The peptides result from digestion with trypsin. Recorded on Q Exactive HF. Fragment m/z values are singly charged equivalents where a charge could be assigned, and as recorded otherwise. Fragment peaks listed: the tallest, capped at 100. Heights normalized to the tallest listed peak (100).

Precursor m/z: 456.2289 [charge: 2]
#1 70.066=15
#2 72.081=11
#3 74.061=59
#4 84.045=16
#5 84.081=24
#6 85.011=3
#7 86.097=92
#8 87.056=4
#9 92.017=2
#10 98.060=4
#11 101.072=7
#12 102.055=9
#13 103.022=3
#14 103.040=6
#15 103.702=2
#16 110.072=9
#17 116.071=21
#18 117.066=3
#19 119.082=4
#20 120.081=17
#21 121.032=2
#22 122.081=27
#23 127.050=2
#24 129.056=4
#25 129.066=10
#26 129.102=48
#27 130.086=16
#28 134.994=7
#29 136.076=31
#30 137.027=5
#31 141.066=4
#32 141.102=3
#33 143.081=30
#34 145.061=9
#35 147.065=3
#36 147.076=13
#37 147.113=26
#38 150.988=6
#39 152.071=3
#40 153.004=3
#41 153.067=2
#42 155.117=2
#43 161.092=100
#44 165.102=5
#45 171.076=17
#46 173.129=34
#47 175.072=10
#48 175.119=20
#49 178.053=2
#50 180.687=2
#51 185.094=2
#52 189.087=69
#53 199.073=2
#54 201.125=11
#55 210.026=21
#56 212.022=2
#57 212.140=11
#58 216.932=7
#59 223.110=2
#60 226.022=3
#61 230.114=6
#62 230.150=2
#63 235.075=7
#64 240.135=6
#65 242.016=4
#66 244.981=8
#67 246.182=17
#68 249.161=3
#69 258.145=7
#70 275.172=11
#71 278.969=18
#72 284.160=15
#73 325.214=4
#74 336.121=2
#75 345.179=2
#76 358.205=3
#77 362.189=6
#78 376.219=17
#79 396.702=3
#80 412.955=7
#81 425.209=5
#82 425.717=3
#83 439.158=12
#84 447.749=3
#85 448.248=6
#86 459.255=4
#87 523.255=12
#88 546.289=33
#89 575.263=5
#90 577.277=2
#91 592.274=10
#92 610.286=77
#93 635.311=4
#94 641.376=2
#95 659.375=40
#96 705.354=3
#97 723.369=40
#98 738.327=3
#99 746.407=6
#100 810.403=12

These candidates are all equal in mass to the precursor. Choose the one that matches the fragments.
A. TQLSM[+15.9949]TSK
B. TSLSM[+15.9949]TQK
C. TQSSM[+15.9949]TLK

Best fit: B
Match counts for b and y ions: 3 for A, 9 for B and 3 for C.

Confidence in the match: 0.99
Peak assignments: y1 (147.113), y2 (275.172), y3 (376.219), y4 (523.255), y5 (610.286), y6 (723.369), y6^2 (362.189), y7 (810.403), b2 (189.087), y1-18 (129.102), y1-17 (130.086), y2-17 (258.145), y3-18 (358.205), y4-64 (459.255), y5-64 (546.289), y5-18 (592.274), y6-64 (659.375), y6-18 (705.354), y7-64 (746.407), y7-18^2 (396.702), b2-18 (171.076), b3-18 (284.160), a1 (74.061), a2 (161.092), int(SL-28) (173.129), int(SL) (201.125), int(TQ) (230.114), int(SM[+15.9949]) (235.075), int(SM[+15.9949]T) (336.121), immonium Q-17 (84.045), immonium K-17 (84.081), immonium L/I (86.097), immonium Q (101.072)